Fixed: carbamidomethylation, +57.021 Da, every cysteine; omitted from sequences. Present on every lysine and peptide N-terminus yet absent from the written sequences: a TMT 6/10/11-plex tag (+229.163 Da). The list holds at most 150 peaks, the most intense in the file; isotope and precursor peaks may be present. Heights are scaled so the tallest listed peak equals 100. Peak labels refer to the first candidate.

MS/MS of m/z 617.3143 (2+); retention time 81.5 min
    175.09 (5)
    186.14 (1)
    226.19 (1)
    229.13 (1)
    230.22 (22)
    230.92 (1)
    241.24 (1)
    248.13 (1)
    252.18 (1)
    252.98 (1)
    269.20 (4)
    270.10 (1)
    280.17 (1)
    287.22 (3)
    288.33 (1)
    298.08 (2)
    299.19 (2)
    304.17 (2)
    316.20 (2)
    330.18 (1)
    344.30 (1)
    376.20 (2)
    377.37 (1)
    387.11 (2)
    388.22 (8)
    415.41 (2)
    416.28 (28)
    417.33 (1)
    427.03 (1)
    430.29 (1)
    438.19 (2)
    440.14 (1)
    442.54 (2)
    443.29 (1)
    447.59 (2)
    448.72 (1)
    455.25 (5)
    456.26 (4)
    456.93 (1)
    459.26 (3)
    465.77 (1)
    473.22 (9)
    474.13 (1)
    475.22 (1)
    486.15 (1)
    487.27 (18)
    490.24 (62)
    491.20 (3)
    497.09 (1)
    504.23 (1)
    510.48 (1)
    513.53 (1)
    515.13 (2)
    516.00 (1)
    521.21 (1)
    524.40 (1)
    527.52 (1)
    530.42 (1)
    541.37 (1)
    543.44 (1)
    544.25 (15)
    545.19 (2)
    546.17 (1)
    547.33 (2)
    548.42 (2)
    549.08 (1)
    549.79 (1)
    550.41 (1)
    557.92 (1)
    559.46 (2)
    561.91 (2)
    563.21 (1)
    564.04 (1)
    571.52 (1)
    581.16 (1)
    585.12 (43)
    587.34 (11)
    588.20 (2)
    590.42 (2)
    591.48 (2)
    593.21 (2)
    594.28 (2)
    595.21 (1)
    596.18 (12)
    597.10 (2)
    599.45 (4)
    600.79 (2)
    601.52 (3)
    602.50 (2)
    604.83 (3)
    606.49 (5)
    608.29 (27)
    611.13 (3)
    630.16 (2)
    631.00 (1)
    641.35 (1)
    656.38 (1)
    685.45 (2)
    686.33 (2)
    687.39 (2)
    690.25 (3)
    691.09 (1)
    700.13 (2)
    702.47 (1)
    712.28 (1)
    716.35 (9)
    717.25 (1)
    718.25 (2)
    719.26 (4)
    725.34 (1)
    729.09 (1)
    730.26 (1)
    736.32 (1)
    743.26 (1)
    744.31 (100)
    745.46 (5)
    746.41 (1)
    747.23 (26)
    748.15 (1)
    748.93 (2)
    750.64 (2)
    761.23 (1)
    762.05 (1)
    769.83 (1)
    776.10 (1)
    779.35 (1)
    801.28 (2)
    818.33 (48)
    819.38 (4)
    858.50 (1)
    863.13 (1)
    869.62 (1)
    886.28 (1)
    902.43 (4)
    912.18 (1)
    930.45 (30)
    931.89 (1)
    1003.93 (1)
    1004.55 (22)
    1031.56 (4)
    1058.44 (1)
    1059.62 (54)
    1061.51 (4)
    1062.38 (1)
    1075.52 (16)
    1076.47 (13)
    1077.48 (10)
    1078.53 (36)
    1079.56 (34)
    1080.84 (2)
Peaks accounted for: 175.09 -> y1; 304.17 -> y2; 388.22 -> a1; 416.28 -> b1; 417.33 -> b1 isotope; 459.26 -> a2; 473.22 -> y3-NH3; 474.13 -> y3-NH3 isotope; 487.27 -> b2; 490.24 -> y3; 491.20 -> y3 isotope; 544.25 -> b3; 545.19 -> b3 isotope; 587.34 -> a4; 608.29 -> p-H2O 2+; 690.25 -> y5; 691.09 -> y5 isotope; 716.35 -> a5; 744.31 -> b5; 745.46 -> b5 isotope; 747.23 -> y6; 748.15 -> y6 isotope; 818.33 -> y7; 819.38 -> y7 isotope; 902.43 -> a6; 930.45 -> b6; 1031.56 -> a7; 1059.62 -> b7
ID: WAGAEWER 99%
Chemical formula: C54[13C]4H81N14[15N]O15; Theoretical neutral mass: 1232.6141 Da; Error: -0.1 ppm; Explained intensity: 56%; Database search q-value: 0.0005; Organism: Paratrimastix pyriformis; Order taken from the database: A4-E5

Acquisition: The sample analysed here came from Paratrimastix pyriformis. Recorded for this sample: material: cells; tmt channels: differential centrifugation subcellular fractions (LOPIT). Cleavage enzyme: trypsin. Fragment spectra were generated by CID and measured on Orbitrap Fusion. Fragment tolerance: 0.5 m/z.